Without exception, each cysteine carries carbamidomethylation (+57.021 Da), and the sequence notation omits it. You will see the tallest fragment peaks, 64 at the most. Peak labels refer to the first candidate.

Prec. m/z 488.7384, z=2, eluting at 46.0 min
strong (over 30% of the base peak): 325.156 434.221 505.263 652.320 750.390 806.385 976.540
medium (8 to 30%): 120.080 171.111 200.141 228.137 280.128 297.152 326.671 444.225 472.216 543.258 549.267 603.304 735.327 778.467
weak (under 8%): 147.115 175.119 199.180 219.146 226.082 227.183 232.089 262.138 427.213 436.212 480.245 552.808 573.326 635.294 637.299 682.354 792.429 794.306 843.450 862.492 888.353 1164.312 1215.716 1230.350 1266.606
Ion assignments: 175.119 -> y1, 434.221 -> y3, 505.263 -> y4, 652.320 -> y5, 326.671 -> y5²⁺, 226.082 -> b2, 325.156 -> b3, 472.216 -> b4, 543.258 -> b5, 635.294 -> y5-NH3, 297.152 -> a3, 444.225 -> a4, 120.080 -> Imm-F
Ranked matches: {"(pyro)-QNVFACVR": "probable"}
PTMs: cyclisation to pyroglutamate on the N-terminus; Formula: C42H65N13O12S; Calculated monoisotopic mass: 975.4596 Da; Share of listed intensity explained: 55%; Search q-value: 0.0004; Observed mass: 975.462 Da; Order taken from the database: Q1-N2, C6-V7

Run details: Proteolysis was carried out with trypsin.